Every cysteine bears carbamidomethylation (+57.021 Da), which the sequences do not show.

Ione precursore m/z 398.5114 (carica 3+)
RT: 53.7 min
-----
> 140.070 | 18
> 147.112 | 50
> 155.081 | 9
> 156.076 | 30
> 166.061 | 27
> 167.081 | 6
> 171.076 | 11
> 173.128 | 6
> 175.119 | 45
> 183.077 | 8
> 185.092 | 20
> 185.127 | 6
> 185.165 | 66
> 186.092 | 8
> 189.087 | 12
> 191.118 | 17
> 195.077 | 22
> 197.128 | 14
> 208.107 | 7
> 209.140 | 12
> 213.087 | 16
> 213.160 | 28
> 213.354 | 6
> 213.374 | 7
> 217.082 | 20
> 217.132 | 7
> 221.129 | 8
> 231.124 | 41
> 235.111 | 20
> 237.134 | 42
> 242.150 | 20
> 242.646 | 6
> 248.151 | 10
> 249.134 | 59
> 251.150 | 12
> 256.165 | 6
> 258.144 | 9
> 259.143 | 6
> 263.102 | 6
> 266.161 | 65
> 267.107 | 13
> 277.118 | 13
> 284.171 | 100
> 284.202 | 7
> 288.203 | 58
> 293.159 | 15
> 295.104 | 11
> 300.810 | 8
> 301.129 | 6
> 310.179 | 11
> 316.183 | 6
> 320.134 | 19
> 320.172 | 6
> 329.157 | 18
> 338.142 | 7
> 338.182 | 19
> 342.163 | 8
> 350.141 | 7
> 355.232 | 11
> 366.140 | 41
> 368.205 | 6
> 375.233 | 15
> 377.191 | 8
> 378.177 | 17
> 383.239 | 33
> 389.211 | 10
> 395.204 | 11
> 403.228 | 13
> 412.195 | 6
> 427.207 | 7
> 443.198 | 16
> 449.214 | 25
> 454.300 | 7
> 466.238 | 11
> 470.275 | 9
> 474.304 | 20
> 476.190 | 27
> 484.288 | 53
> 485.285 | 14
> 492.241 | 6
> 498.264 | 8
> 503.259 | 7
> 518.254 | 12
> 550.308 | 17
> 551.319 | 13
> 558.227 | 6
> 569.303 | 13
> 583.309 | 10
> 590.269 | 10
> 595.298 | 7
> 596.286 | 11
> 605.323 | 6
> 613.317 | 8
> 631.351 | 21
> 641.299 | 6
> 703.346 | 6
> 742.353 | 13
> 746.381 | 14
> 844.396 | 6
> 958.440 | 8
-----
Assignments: y1 175.119, a2 185.092, b2-H2O 195.077, b2 213.087, y2 288.203, b3 350.141, y3 403.228, y4 518.254
Sequence: DPHYYDDIR, probability 0.90
Mods: none; Precursor error: -2.1 ppm; From protein: Lipolysis-stimulated lipoprotein receptor (Lsr, Q9WU74)
Apparently also in the isolation window: KHEAFETDFTVHK, charge 4, m/z 397.95; its peaks: y1 147.112, b2 266.161, y2 284.171, y3 383.239, b3 395.204, b4 466.238, y4 484.288, y5 631.351, b6 742.353, y6 746.381

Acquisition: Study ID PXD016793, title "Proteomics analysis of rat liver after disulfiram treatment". The sample material stems from Rattus norvegicus. Sample conditions: strain: Sprague-Dawley; material: liver; treatment: none (standard diet alone); dose: 0 mg/kg body weight; medium: standard diet; time: 12 weeks. The proteins were cleaved with trypsin. Instrument: Q Exactive, HCD.